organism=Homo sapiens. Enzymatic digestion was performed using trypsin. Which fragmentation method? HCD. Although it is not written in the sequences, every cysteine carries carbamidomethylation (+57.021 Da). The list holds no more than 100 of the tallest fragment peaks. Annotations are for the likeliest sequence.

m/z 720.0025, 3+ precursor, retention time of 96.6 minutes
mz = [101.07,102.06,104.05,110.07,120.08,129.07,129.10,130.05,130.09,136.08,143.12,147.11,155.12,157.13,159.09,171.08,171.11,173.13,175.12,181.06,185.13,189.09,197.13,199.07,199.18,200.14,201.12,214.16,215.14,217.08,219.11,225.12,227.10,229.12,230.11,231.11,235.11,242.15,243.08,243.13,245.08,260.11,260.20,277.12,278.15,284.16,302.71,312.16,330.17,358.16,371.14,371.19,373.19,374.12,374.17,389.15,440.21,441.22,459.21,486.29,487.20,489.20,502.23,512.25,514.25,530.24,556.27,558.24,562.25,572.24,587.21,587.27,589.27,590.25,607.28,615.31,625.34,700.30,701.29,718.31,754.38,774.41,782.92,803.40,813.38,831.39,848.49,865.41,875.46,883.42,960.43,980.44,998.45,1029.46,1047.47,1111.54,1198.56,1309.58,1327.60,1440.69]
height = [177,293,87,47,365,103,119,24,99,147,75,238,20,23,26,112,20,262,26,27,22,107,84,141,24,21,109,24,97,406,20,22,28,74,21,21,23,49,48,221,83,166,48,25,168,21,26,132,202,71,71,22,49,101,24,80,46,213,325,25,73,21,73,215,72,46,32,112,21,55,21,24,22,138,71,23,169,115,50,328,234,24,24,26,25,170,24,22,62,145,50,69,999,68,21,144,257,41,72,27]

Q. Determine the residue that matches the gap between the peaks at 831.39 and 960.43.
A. With a residue mass of 129.04, glutamate (E) matches the gap of 129.04.

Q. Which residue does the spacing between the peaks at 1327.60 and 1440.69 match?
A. The separation is 113.09, consistent with leucine or isoleucine (L/I) at residue mass 113.08.

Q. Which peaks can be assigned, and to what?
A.
y1 +K: 147.11
y2 +M: 278.15
y3 +Y: 441.22
y4 +A: 512.25
y5 +L: 625.34
y6 +E: 754.38
y7 +E: 883.42
y8 +N(+0.98): 998.45
y9 +L: 1111.54
y9++: 556.27
y10 +S: 1198.56
y11 +E: 1327.60
y12 +I: 1440.69
b2 +TD: 217.08
b3 +L: 330.17
b4 +E: 459.21
b5 +M: 590.25
b6 +Q: 718.31
b7 +I: 831.39
b8 +E: 960.43
b9 +S: 1047.47
y1-H2O: 129.10
y1-NH3: 130.09
y7-H2O: 865.41
y8-H2O: 980.44
b2-H2O: 199.07
b3-H2O: 312.16
b5-H2O: 572.24
b6-H2O: 700.30
b7-H2O: 813.38
b9-H2O: 1029.46
a2: 189.09
a5: 562.25
a7: 803.40
int. LA-CO: 157.13
int. SL-CO: 173.13
int. LA: 185.13
int. SL: 201.12
int. QI-CO: 214.16
int. LE-CO: 215.14
int. LE-H2O: 225.12
int. DL: 229.12
int. AY: 235.11
int. QI: 242.15
int. LE: 243.13
int. N(+0.98)E: 245.08
int. MQ: 260.11
int. DLE: 358.16
int. EMQ-H2O: 371.14
int. QIE: 371.19
int. MQI: 373.19
int. N(+0.98)EE: 374.12
int. LEM: 374.17
int. EMQ: 389.15
int. LN(+0.98)EE: 487.20
int. DLEM: 489.20
int. LEMQ: 502.23
Imm-Q: 101.07
Imm-E: 102.06
Imm-M: 104.05
Imm-Y: 136.08

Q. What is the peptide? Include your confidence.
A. TDLEMQIESLN(+0.98)EELAYMK
Estimated probability: 99%

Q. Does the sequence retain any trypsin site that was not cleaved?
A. Missed sites: 0.

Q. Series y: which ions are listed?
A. y1, y2, y3, y4, y5, y6, y7, y8, y9, y10, y11 and y12.

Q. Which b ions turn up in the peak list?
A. b2, b3, b4, b5, b6, b7, b8 and b9.